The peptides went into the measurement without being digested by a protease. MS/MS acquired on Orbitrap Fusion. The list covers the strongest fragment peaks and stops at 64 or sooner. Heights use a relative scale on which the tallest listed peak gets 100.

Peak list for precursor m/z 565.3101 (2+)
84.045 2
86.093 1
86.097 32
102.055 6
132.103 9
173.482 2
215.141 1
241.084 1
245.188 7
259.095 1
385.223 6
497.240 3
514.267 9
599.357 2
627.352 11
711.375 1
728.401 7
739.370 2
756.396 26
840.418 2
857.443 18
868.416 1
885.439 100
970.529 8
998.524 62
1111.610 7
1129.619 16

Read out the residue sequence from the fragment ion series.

A precursor at m/z 565.3101 with charge 2+ means a neutral mass of 1128.606 Da.

b fragments, read from the N-terminus, starting with one proton (1.007):
b? 385.223: +384.216 = a gap, left open
b? 514.267: +129.044 = E
b? 627.352: +113.085 = L/I
b? 756.396: +129.044 = E
b? 885.439: +129.043 = E
b? 998.524: +113.085 = L/I
Step from the last b ion to MH+ less water: 113.08 = L/I

Reading, N- to C-terminus: (384.216 Da)ELEELL (unresolved stretches are given as masses). Leu and Ile weigh the same, so both are written L.

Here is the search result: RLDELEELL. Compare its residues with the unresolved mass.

- RLD: calculated 384.212, observed 384.216
Calculated mass 1128.603 Da; observed 1128.606 Da.

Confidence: 99%
Assigned peaks:
132.103 y1
245.188 y2
385.223 b3
514.267 b4
627.352 b5
756.396 b6
885.439 b7
998.524 b8
497.240 b4-NH3
739.370 b6-NH3
868.416 b7-NH3
599.357 a5
728.401 a6
857.443 a7
970.529 a8
1129.619 p
241.084 internal-EE-H2O
259.095 internal-EE
84.045 imm E-H2O
86.097 imm L/I
102.055 imm E